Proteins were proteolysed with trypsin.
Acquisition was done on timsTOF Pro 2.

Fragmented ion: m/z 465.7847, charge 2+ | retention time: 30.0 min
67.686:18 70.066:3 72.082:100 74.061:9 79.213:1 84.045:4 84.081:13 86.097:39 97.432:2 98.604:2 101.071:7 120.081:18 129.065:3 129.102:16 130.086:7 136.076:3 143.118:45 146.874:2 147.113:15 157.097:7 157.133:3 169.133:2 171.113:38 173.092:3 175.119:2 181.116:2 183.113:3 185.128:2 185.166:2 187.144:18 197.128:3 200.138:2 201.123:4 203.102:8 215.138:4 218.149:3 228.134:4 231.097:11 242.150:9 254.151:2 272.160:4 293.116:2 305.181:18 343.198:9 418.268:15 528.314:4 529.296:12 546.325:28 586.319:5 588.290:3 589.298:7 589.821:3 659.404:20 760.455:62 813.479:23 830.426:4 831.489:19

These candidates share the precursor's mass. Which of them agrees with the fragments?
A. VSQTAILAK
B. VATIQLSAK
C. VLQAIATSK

B fits best. The matched b and y ions number 3 for A, 10 for B and 2 for C.

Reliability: 99%
Annotation:
m/z 72.082: imm V
m/z 74.061: imm T
m/z 84.045: imm Q-NH3
m/z 84.081: imm K-NH3
m/z 86.097: imm L/I
m/z 101.071: imm Q
m/z 129.102: y1-H2O
m/z 130.086: y1-NH3
m/z 143.118: a2
m/z 147.113: y1
m/z 171.113: b2
m/z 173.092: internal AT
m/z 187.144: internal TI-CO
m/z 197.128: internal TI-H2O
m/z 200.138: y2-H2O
m/z 201.123: y2-NH3
m/z 215.138: internal TI
m/z 218.149: y2
m/z 242.150: internal IQ
m/z 254.151: b3-H2O
m/z 272.160: b3
m/z 305.181: y3
m/z 343.198: internal TIQ
m/z 418.268: y4
m/z 528.314: y5-H2O
m/z 529.296: y5-NH3
m/z 546.325: y5
m/z 659.404: y6
m/z 760.455: y7
m/z 813.479: y8-H2O
m/z 831.489: y8